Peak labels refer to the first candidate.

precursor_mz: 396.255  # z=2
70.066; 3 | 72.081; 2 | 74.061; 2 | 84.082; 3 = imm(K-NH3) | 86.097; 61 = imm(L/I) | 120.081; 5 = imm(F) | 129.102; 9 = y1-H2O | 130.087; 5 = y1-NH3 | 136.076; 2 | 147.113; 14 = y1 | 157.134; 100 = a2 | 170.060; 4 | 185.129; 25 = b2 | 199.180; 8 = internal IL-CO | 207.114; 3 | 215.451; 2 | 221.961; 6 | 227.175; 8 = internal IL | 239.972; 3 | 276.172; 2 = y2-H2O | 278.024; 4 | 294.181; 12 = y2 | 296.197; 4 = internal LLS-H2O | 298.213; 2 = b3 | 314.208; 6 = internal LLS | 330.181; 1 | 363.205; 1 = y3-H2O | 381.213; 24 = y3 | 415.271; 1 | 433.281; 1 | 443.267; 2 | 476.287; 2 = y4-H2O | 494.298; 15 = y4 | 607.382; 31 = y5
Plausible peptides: {"AILLSFK": "very strong"}
Formula: C39H66N8O9; Monoisotopic mass: 790.4953 Da; Bond coverage: 5 of 6; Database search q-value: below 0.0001; Species: Frankia alni

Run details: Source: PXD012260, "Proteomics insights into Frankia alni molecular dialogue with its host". Sample source (organism): Frankia alni ACN14a. Proteins briefly run into SDS-PAGE, excised as a single band, trypsin-digested; peptides analysed by nanoLC-MS/MS on a Q Exactive HF. Sample details: strain: ACN14a. Protein cleavage by trypsin.